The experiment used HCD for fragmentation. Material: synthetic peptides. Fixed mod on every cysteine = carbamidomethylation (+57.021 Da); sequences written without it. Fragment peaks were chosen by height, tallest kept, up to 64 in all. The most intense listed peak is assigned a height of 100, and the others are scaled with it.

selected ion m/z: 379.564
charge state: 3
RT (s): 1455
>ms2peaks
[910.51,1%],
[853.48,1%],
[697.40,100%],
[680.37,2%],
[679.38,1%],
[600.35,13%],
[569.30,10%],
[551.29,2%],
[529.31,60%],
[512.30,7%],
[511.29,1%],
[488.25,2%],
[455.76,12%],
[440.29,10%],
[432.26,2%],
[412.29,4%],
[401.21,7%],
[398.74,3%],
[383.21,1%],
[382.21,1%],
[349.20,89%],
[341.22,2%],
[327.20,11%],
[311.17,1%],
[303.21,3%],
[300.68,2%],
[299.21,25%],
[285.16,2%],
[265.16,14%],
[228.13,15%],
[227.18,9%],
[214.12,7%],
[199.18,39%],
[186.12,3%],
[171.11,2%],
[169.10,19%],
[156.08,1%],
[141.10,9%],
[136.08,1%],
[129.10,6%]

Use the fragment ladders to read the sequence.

For the precursor at m/z 379.564 in charge state 3+, the neutral mass is 1135.670 Da.

The y ladder begins at 19.018 (water plus a proton) and is read from the C-terminus:
y2 303.21: +284.19 = a gap, perhaps K + R
y3 432.26: +129.05 = E
y4 529.31: +97.05 = P
y5 600.35: +71.04 = A
y6 697.40: +97.05 = P
y8 853.48: +156.08 = a gap, perhaps G + V
y9 910.51: +57.03 = G
From the last y ion up to MH+: 226.17 = tentatively L/I + L/I

b ladder, starting at 1.007 for a proton, read from the N-terminus:
b2 227.18: +226.17 = tentatively L/I + L/I
b(n) 341.22: +114.04 = tentatively N, or G + G
b(n) 440.29: +99.07 = V

Across the two ladders, b 341.22 to the complement of y 853.48: 57.02 = G

Putting the steps together: [gap 226.17]GGVPAPE[gap 284.19]. This is not a full sequence.

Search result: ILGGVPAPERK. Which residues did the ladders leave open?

The gap of 226.17 is IL, calculated 226.168.
The gap of 284.19 is RK, calculated 284.196.
Calculated mass 1135.671 Da; observed 1135.670 Da.

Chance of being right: 99%
Ion assignments:
129.10	y1-H2O
141.10	int PA-CO
169.10	int PA
171.11	int LG
199.18	a2
214.12	int GGV
227.18	b2
228.13	int LGG
265.16	y4^2
300.68	y5^2
303.21	y2
311.17	int GGVP
327.20	int LGGV
341.22	b4
349.20	y6^2
383.21	int PER
398.74	y7^2
412.29	a5
432.26	y3
440.29	b5
455.76	y9^2
511.29	y4-H2O
512.30	y10^2
529.31	y4
551.29	int PAPER
600.35	y5
679.38	y6-H2O
680.37	y6-NH3
697.40	y6
853.48	y8
910.51	y9